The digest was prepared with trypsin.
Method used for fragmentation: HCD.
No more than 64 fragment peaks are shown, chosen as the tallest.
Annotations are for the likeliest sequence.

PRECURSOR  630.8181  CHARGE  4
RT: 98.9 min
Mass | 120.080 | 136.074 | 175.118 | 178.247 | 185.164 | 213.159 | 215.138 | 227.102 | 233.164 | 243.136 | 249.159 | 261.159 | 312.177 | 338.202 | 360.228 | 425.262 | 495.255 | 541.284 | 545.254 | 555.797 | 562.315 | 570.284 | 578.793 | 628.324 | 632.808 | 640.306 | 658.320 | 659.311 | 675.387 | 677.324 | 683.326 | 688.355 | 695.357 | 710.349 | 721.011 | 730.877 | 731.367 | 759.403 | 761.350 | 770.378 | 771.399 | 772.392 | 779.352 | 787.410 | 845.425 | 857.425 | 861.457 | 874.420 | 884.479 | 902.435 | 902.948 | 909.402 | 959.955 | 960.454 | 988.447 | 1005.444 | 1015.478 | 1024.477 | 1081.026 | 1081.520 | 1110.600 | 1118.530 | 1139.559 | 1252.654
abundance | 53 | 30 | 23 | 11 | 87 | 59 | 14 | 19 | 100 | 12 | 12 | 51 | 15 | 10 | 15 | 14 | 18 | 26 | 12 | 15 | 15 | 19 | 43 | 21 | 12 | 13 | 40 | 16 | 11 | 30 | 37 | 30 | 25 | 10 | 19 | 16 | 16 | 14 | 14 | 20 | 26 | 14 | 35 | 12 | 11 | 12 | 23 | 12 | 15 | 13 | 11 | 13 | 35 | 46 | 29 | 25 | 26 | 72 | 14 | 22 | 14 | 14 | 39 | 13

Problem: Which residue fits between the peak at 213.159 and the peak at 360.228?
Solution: The distance between the peaks is 147.069, which fits the residue mass of phenylalanine (F), 147.068.

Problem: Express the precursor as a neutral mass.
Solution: M = (m/z − 1.00728) × 4 = 2519.243 Da.

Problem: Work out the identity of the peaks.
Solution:
- 120.080: imm. F
- 136.074: imm. Y
- 175.118: y1
- 185.164: a2
- 213.159: b2
- 215.138: LE-CO internal
- 233.164: LF-CO internal
- 243.136: LE internal
- 261.159: LF internal
- 312.177: y2
- 338.202: y5²⁺
- 360.228: b3
- 425.262: y3
- 562.315: y4
- 570.284: y9²⁺
- 640.306: y16³⁺
- 683.326: y17³⁺
- 695.357: y11²⁺
- 721.011: y18³⁺
- 730.877: y12²⁺
- 787.410: y13²⁺
- 861.457: y7
- 902.435: y15²⁺
- 959.955: y16²⁺
- 960.454: y16²⁺+i
- 1015.478: y17-H2O²⁺
- 1024.477: y17²⁺
- 1081.026: y18²⁺
- 1081.520: y18²⁺+i
- 1139.559: y9
- 1252.654: y10

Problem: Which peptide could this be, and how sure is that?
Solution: VLFLEDDDLAHIYDGELHIHR
Certainty: near certain, 99%

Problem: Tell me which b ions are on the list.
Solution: b2 and b3.

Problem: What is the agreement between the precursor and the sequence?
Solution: A theoretical m/z of 630.8184 puts the error at -0.5 ppm.

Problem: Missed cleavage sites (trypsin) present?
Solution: No, none.

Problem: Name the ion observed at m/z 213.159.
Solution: That peak, m/z 213.159, is b2: the first 2 residues (VL), charge 1+.